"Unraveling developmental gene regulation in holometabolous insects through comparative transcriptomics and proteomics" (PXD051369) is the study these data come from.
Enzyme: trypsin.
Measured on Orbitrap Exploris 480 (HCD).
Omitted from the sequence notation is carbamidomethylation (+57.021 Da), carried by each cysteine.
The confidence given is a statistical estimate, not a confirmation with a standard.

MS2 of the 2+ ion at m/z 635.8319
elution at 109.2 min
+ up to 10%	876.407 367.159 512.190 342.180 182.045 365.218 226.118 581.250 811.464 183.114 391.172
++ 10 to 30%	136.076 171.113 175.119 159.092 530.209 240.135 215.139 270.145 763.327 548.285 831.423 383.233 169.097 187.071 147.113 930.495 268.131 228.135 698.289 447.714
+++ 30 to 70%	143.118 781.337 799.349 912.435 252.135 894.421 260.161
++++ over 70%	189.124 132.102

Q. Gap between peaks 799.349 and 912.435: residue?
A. The match is leucine or isoleucine (L/I): gap 113.086, residue mass 113.084.

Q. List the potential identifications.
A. EGVEDPATIVAGL, probability 0.99

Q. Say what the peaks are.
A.
- 132.102: y1
- 189.124: y2
- 260.161: y3
- 187.071: b2
- 530.209: b5
- 799.349: b8
- 912.435: b9
- 171.113: y2-H2O
- 268.131: b3-H2O
- 781.337: b8-H2O
- 894.421: b9-H2O
- 169.097: PA internal
- 215.139: TI internal
- 228.135: VAG internal
- 252.135: PAT-H2O internal
- 270.145: PAT internal